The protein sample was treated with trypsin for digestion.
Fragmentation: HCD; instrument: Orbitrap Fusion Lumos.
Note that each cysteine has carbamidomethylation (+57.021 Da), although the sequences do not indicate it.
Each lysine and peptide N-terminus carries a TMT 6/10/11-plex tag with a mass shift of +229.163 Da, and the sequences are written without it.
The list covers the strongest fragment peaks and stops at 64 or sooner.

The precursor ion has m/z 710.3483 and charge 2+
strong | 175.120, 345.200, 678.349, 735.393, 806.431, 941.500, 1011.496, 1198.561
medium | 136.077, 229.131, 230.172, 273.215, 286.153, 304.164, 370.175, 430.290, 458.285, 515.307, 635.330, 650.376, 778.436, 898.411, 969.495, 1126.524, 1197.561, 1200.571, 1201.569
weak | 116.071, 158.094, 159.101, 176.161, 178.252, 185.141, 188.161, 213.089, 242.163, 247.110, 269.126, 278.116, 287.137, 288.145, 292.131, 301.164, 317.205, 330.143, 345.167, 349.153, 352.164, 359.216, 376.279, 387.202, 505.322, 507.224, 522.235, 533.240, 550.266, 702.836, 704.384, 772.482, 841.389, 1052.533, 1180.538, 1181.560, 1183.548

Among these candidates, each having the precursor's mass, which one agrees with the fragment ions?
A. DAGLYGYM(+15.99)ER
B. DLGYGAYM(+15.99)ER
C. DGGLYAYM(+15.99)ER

B

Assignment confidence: confident, 99%
Explained peaks: 678.349 -> precursor-CH4SO++, 806.431 -> b6, 1011.496 -> y9-CH4SO, 345.200 -> b1, 735.393 -> b5, 941.500 -> a7, 175.120 -> y1, 136.077 -> imm(Y), 230.172 -> intact tag, 515.307 -> b3, 898.411 -> y8-CH4SO, 969.495 -> b7, 286.153 -> y2-H2O, 778.436 -> a6, 458.285 -> b2, 430.290 -> a2, 304.164 -> y2, 1052.533 -> b8-CH4SO, 158.094 -> y1-NH3, 287.137 -> y2-NH3, 841.389 -> y7-CH4SO, 278.116 -> int(GYG), 550.266 -> y4-CH4SO, 349.153 -> int(GYGA), 387.202 -> y3-CH4SO, 317.205 -> a1, 292.131 -> int(YGA)